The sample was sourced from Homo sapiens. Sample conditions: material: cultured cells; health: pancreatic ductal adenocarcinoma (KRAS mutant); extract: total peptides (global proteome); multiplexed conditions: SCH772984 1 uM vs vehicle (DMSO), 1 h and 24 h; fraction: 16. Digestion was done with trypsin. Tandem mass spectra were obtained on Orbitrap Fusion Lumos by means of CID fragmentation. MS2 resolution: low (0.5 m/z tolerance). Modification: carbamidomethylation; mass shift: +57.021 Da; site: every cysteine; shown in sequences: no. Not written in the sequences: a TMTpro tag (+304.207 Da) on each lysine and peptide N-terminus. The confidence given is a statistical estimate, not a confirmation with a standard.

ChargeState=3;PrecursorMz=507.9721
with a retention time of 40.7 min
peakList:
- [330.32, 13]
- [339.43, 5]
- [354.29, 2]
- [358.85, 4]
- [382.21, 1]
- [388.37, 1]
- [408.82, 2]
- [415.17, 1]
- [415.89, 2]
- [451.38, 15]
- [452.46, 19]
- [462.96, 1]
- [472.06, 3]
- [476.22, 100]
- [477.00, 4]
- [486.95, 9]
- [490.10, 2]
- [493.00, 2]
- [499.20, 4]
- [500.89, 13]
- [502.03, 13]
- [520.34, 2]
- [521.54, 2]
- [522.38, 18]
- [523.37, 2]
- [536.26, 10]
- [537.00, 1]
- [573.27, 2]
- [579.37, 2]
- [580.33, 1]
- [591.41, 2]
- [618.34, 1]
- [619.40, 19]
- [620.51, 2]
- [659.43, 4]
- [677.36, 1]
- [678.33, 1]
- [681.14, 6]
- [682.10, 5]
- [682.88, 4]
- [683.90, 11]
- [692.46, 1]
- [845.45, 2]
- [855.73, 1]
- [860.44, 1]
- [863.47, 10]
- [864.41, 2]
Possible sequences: {"SAGVPFHAK": "very strong"}
Calculated monoisotopic mass: 1520.8960 Da
Share of listed intensity explained: 39%
From protein: Negative elongation factor A (NELFA, Q9H3P2)
Order taken from the database: S1-V4
Ion assignments: 452.46 -> y5^2, 619.40 -> b4, 522.38 -> y2, 451.38 -> y1, 330.32 -> y3^2, 500.89 -> b7^2, 863.47 -> b6, 536.26 -> b8^2, 358.85 -> b5^2, 659.43 -> y3, 864.41 -> b6+i, 620.51 -> b4+i, 523.37 -> y2+i